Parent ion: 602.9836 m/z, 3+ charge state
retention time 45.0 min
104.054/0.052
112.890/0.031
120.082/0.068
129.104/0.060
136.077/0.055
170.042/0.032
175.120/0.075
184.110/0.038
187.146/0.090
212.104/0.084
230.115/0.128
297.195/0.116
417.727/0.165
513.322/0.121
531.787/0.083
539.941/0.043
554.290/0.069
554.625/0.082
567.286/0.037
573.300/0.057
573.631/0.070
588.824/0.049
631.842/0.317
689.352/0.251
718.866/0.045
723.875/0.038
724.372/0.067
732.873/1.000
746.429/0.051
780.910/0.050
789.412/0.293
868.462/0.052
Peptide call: AGTLSDSILDMMAGIRR [0.99]
Formula: C74H131N23O25S2
Theoretical neutral mass: 1805.9128 Da
Precursor mass error: +8.9 ppm
Bonds covered: 8 of 16
Ion assignments:
104.054,immonium M
175.120,y1
212.104,b3-H2O
230.115,b3
417.727,y7^2
531.787,y9^2
631.842,y11^2
689.352,y12^2
723.875,y13-H2O^2
724.372,y13-NH3^2
732.873,y13^2
780.910,y14-NH3^2
789.412,y14^2
868.462,y16^2

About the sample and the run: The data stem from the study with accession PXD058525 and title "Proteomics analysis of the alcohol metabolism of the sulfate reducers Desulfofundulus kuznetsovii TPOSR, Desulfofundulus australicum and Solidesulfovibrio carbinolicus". Sample conditions: material: cells; genotype: wild type; treatment: electron donor: methanol; dose: 20 mM; medium: sulfate basal medium with cobalt and vitamin B12; time: mid-exponential phase. The peptides come from proteins digested with trypsin. Precursors were fragmented using HCD; instrument: Orbitrap Exploris 480.